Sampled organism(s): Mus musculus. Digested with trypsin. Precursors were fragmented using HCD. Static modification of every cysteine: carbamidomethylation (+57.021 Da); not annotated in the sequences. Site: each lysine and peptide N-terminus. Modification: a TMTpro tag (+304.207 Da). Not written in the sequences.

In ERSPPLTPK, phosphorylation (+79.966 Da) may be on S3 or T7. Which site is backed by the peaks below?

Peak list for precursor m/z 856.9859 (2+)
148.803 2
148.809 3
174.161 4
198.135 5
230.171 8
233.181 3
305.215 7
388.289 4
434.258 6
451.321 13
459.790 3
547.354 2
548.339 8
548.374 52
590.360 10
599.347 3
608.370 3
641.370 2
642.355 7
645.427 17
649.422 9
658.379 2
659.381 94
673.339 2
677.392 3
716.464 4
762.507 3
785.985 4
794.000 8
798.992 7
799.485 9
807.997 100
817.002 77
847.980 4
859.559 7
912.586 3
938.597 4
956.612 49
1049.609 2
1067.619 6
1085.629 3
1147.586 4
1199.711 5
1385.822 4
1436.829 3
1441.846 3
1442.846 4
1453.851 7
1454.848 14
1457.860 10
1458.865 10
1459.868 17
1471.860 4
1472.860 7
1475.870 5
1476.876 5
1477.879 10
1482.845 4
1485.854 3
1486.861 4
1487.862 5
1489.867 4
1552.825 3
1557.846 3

Localization to S3 is in line with y3 at 649.422, y5 at 859.559 and y6 at 956.612; localization to T7 is not. Result: site S3, ERS[Phospho]PPLTPK.

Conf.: confident
What each peak is:
* 305.215 = cleaved tag
* 434.258 = b1
* 451.321 = y1
* 548.374 = y2
* 590.360 = b2
* 649.422 = y3
* 659.381 = b3-H3PO4
* 762.507 = y4
* 807.997 = parent-H3PO4^2
* 847.980 = parent-H2O^2
* 859.559 = y5
* 938.597 = y6-H2O
* 956.612 = y6
* 1067.619 = b7-H3PO4
* 1147.586 = b7-H2O